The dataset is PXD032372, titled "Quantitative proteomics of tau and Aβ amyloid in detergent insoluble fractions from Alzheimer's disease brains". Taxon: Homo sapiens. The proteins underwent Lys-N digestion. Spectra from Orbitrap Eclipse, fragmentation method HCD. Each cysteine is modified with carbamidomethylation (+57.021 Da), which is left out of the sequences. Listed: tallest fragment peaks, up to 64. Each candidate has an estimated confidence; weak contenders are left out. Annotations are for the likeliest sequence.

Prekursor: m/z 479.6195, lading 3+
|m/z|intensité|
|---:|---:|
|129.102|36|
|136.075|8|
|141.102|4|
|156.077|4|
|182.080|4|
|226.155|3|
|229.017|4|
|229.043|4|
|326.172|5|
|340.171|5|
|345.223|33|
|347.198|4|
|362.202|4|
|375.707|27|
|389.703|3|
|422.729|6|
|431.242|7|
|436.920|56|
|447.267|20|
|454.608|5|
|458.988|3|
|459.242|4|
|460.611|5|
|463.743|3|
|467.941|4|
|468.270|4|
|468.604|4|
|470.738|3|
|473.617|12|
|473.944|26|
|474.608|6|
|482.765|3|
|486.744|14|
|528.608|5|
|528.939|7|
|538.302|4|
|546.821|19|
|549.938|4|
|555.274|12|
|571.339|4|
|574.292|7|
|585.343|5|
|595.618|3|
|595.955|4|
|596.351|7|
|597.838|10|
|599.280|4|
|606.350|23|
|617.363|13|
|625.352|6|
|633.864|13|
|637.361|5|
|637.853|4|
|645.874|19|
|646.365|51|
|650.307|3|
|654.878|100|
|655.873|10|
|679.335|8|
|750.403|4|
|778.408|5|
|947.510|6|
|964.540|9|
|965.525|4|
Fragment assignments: y3 +LRG at 345.223; y11^2 at 606.350; y12^2 +P at 654.878; y12^3 at 436.920; b2 +KP at 226.155; b10^2 at 546.821; y11-17^2 at 597.838; y12-18^2 at 645.874; y12-17^2 at 646.365; b10-17^2 at 538.302; precursor-18^3 at 473.617; precursor-17^3 at 473.944
Peptide: KPASPARRLDLRG - 0.90
PTMs: none; Molecular formula: C61H109N23O17; Monoisotopic mass: 1435.8372 Da; Bond coverage: 3 of 12; Source protein: Microtubule-associated protein 1A (MAP1A, P78559); Position in protein: 2614-2626; Species: Homo sapiens